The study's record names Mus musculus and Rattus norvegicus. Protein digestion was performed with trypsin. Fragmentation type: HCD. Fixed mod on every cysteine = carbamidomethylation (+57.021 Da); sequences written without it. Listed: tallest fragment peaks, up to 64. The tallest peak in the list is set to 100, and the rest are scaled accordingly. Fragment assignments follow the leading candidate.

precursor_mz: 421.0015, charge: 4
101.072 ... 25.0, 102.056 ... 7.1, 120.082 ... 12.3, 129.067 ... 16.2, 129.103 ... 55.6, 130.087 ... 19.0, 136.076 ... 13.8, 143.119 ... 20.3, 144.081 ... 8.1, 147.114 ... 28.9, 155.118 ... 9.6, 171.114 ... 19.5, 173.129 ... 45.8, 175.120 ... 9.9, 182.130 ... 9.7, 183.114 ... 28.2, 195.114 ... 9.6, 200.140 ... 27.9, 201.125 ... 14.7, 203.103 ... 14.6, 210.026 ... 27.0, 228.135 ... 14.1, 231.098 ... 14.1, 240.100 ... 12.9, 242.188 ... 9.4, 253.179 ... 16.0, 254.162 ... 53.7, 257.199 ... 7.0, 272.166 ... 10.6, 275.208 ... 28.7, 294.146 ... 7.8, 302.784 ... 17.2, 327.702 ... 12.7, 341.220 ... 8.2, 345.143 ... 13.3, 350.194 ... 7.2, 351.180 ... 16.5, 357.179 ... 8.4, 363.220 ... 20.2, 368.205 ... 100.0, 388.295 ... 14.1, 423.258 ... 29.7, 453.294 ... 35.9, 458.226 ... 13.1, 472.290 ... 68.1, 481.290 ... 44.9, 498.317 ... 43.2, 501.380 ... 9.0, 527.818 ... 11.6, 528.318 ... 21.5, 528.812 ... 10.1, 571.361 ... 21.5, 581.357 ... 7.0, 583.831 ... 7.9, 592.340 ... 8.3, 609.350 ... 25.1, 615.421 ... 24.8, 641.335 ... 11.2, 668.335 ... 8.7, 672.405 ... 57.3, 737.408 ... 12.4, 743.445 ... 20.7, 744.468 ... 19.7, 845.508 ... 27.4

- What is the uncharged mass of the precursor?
  1679.977 Da, which is the difference m/z − 1.00728 multiplied by 4.

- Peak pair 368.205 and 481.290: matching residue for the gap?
  The two peaks differ by 113.085; this matches leucine or isoleucine (L/I), residue mass 113.084.

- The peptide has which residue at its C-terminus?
  Lysine, written K.

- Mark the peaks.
  147.114 [y1 +K], 275.208 [y2 +K], 388.295 [y3 +I], 501.380 [y4 +L], 615.421 [y5 +N], 744.468 [y6 +E], 845.508 [y7 +T], 423.258 [y7++], 254.162 [b2 +RP], 368.205 [b3 +N], 481.290 [b4 +L], 609.350 [b5 +Q], 737.408 [b6 +Q], 129.103 [y1-H2O], 130.087 [y1-NH3], 257.199 [y2-H2O], 527.818 [y9-H2O++], 592.340 [y10-NH3++], 350.194 [b3-H2O], 351.180 [b3-NH3], 453.294 [a4], 581.357 [a5], 341.220 [int. NLI], 345.143 [int. TEN], 357.179 [int. ENL], 458.226 [int. QVTE], 101.072 [immonium Q], 102.056 [immonium E]

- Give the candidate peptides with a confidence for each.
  {"RPNLQQVTENLIKK": 0.99}

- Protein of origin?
  BMP/retinoic acid-inducible neural-specific protein 2 (Brinp2, Q6DFY8, Mus musculus), residues 128 to 141 (other genes whose proteins hold it: 1).

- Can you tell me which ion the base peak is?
  Ion: b3. m/z: 368.205. Corresponds to the first 3 residues (RPN), charge 1+.